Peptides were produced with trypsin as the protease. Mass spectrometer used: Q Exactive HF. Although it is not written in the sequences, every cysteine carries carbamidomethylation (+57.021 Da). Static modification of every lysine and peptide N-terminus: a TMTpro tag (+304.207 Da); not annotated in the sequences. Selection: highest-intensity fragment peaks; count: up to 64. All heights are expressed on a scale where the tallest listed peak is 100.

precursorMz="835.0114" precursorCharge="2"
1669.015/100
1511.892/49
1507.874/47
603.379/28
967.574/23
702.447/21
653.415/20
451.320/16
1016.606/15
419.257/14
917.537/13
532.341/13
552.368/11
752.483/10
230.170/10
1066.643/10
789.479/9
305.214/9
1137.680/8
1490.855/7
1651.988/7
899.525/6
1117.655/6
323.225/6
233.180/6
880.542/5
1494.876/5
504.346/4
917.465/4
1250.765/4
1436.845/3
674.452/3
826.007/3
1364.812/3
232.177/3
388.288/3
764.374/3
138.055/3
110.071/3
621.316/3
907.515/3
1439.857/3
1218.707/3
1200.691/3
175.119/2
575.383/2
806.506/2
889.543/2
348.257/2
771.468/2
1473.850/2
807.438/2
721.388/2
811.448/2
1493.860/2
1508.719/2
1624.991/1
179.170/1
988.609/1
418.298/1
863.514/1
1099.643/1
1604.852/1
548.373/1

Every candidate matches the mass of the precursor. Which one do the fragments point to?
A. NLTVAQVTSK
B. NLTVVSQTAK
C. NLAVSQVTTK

Option C, NLAVSQVTTK.

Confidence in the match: secure, 99%
Matched peaks: tag ion = 305.214 | b1 = 419.257 | y1 = 451.320 | a2 = 504.346 | b2 = 532.341 | y2 = 552.368 | a3 = 575.383 | b3 = 603.379 | y3 = 653.415 | a4 = 674.452 | b4 = 702.447 | y4 = 752.483 | b5-H2O = 771.468 | b5 = 789.479 | parent-H2O^2 = 826.007 | y5-NH3 = 863.514 | y5 = 880.542 | a6 = 889.543 | b6-H2O = 899.525 | b6 = 917.537 | y6 = 967.574 | a7 = 988.609 | b7 = 1016.606 | y7 = 1066.643 | b8-H2O = 1099.643 | b8 = 1117.655 | y8 = 1137.680 | b9-H2O = 1200.691 | b9 = 1218.707 | y9 = 1250.765 | parent = 1669.015